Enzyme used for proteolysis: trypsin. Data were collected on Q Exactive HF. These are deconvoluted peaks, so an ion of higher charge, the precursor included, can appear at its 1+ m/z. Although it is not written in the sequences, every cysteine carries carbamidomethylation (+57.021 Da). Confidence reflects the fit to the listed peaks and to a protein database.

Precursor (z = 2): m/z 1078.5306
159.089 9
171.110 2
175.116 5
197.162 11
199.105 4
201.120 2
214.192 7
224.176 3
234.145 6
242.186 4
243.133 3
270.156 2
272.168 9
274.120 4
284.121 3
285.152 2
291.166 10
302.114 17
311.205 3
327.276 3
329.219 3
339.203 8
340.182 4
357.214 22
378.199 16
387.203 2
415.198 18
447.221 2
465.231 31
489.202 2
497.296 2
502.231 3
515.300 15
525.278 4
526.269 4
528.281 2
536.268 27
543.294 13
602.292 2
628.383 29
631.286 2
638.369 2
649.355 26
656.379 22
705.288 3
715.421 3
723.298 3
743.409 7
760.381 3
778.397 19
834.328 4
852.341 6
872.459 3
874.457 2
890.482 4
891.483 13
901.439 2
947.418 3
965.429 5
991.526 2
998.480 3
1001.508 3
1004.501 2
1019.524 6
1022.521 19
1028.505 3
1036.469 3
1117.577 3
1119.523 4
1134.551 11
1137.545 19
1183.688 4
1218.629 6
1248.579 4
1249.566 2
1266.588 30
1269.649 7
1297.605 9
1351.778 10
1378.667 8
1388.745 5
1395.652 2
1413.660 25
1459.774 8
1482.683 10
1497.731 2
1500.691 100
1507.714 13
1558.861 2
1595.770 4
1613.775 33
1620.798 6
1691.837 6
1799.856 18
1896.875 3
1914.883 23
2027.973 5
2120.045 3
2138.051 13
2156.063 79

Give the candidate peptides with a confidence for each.
KIDWISFEDMLELASSGSK (99%)

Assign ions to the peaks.
234.15 (y2), 291.17 (y3), 378.20 (y4), 465.23 (y5), 536.27 (y6), 649.36 (y7), 778.40 (y8), 891.48 (y9), 1022.52 (y10), 1137.55 (y11), 1266.59 (y12), 1413.66 (y13), 1500.69 (y14), 1613.78 (y15), 1799.86 (y16), 1914.88 (y17), 2027.97 (y18), 242.19 (b2), 357.21 (b3), 543.29 (b4), 656.38 (b5), 743.41 (b6), 890.48 (b7), 1019.52 (b8), 1134.55 (b9), 1378.67 (b11), 1507.71 (b12), 1620.80 (b13), 1691.84 (b14), 447.22 (y5-H2O), 760.38 (y8-H2O), 874.46 (y9-NH3), 1004.50 (y10-H2O), 1249.57 (y12-NH3), 1395.65 (y13-H2O), 1482.68 (y14-H2O), 1595.77 (y15-H2O), 1896.88 (y17-H2O), 224.18 (b2-H2O), 339.20 (b3-H2O), 525.28 (b4-H2O), 526.27 (b4-NH3), 638.37 (b5-H2O), 872.46 (b7-H2O), 1001.51 (b8-H2O), 214.19 (a2), 329.22 (a3), 515.30 (a4), 628.38 (a5), 991.53 (a8), 2156.06 (p), 243.13 (internal-LE), 274.12 (internal-DW-CO), 302.11 (internal-DW), 387.20 (internal-WIS), 415.20 (internal-IDW), 489.20 (internal-EDML), 502.23 (internal-DWIS), 528.28 (internal-IDWI)